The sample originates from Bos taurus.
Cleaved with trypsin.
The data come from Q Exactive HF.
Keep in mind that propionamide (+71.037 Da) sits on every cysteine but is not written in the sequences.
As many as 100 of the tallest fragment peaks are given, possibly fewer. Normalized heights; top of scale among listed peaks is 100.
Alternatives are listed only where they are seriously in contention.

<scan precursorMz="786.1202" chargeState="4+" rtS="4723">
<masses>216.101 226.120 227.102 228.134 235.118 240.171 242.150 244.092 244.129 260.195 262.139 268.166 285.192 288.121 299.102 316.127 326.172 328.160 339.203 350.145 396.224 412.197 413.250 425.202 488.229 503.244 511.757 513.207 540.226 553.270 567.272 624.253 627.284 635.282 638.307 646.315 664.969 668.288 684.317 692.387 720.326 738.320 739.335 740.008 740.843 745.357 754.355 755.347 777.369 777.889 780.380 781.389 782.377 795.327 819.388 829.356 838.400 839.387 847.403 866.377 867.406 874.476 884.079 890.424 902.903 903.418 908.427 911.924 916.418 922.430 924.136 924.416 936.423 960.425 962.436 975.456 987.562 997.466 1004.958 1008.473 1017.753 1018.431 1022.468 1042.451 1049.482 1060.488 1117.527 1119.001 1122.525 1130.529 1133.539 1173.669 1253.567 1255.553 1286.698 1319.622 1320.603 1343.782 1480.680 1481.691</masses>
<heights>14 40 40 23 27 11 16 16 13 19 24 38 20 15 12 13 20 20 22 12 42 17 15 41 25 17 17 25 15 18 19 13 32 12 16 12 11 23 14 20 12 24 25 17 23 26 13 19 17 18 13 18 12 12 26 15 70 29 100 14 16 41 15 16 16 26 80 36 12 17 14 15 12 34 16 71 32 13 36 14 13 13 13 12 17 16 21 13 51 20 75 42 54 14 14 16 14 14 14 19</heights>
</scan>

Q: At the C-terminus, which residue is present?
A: Residue: lysine (K).

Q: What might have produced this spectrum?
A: GPLQPHDYPQWEGGVNIMFHGIQDYDK [confident]

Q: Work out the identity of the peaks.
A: 847.403: y15++, 908.427: b8, 1133.539: b10, 975.456: y8, 838.400: y7, 1253.567: y10, 1122.525: y9, 396.224: b4, 425.202: y3, 226.120: internal-QP, 268.166: b3, 1004.958: y17++, 911.924: y16++, 627.284: y10++, 235.118: internal-PH, 903.418: y16-NH3++, 745.357: b7, 513.207: internal-PHDY, 488.229: y8++, 738.320: internal-PHDYPQ, 262.139: y2, 740.843: y12++, 668.288: y5, 228.134: internal-NI, 339.203: internal-PLQ, 1117.527: y19++, 328.160: internal-GGVN, 1481.691: y12 isotope, 567.272: b10++, 781.389: y13-H2O++, 503.244: b9++, 412.197: internal-PQW, 1319.622: b11, 890.424: b8-H2O, 242.150: internal-LQ, 244.092: internal-QD, 1060.488: y18-NH3++, 540.226: y4, 1480.680: y12, 244.129: y2-H2O, 316.127: internal-WE, 350.145: internal-PHD, 240.171: a3

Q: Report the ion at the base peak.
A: That peak, m/z 847.403, is y15++: the last 15 residues (GGVNIMFHGIQDYDK), charge 2+.